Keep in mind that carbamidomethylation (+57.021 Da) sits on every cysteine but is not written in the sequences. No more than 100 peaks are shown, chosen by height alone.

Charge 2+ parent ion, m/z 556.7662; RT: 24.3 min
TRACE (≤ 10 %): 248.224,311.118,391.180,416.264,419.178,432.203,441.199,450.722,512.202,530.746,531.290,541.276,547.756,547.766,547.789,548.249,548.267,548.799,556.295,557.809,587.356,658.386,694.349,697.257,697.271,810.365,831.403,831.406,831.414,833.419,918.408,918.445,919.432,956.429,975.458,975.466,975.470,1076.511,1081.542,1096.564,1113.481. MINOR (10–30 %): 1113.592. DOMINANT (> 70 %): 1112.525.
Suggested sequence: HGSHYDLAGR (0.99)
Mods: none
Molecular formula: C47H69N17O15
Calculated mass: 1111.5159 Da
Precursor error: +1.7 ppm
Cleavages seen: 7 of 9
Observed mass: 1111.518 Da
Peptide ends: one end was not made by the enzyme
Fragment annotation: 416.264 y4; 419.178 b4; 441.199 b8++; 450.722 y8-H2O++; 531.290 y5; 547.756 parent-H2O++; 548.249 parent-NH3++; 694.349 y6; 697.271 b6; 831.414 y7; 918.445 y8; 975.466 y9; 1112.525 parent

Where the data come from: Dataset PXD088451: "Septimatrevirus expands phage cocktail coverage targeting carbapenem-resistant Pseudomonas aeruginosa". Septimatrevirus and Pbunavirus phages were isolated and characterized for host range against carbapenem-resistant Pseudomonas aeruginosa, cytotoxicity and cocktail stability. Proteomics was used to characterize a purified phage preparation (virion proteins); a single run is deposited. Proteolysis was carried out with trypsin. Instrument: timsTOF HT.